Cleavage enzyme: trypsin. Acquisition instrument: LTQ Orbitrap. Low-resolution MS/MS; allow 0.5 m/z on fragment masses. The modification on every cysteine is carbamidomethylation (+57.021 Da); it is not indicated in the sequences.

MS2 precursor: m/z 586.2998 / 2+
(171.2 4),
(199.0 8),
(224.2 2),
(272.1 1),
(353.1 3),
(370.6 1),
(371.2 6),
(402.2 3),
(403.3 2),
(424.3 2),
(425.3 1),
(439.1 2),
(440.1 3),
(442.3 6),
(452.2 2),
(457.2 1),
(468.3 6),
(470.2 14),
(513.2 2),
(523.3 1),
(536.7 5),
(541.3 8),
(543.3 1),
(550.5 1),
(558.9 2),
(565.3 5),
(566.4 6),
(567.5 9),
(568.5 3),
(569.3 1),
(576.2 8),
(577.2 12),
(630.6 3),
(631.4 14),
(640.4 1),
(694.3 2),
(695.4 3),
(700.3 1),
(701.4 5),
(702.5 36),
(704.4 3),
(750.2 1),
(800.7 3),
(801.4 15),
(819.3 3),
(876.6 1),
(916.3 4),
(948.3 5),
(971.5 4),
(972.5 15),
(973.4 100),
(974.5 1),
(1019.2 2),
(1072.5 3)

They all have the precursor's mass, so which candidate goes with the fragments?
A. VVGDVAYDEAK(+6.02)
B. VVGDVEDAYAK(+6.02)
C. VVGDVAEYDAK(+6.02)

A.

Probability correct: 99%
Peak assignments:
171.2,a2
199.0,b2
371.2,b4
442.3,a5
468.3,y4
470.2,b5
536.7,y10^2
541.3,b6
577.2,precursor-H2O^2
631.4,y5
702.5,y6
704.4,b7
801.4,y7
819.3,b8
916.3,y8
948.3,b9
973.4,y9
974.5,y9 13C
1072.5,y10